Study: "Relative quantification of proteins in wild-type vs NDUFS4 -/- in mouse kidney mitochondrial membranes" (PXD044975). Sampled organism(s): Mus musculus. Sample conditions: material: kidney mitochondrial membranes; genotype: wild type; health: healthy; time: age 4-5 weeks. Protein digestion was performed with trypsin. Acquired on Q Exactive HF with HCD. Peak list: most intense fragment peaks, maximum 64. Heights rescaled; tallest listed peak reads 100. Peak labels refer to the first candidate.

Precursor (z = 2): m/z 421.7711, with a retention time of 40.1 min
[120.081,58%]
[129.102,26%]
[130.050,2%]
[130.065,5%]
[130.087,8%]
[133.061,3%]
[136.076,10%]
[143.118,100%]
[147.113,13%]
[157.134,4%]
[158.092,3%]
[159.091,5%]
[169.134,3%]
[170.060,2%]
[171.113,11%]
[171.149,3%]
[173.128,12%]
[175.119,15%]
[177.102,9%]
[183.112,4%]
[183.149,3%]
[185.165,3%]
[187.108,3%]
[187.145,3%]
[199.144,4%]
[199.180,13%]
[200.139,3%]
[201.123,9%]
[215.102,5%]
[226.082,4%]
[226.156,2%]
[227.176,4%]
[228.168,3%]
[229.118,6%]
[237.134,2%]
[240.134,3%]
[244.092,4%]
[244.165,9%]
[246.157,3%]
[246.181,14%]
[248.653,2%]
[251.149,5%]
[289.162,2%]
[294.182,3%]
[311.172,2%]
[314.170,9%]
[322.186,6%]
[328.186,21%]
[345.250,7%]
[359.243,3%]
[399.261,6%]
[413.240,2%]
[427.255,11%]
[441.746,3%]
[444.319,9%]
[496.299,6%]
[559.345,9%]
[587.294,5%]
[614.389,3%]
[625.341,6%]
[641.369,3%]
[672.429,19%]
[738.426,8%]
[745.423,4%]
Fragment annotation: {"y1": 147.113, "y2": 246.181, "y3": 345.250, "y4": 444.319, "y5": 559.345, "y6": 672.429, "b2": 171.113, "y1-H2O": 129.102, "y1-NH3": 130.087, "a2": 143.118, "internal-DVV": 314.170, "internal-LDV": 328.186, "internal-DVVV": 413.240, "internal-LDVV": 427.255}
Top hit: GILDVVVK (firm)
Monoisotopic mass: 841.5273 Da
Precursor error: +0.4 ppm
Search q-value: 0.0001
Measured neutral mass: 841.528 Da
Peptide ends: one end was not made by the enzyme
Residues whose order the peaks leave open: G1-I2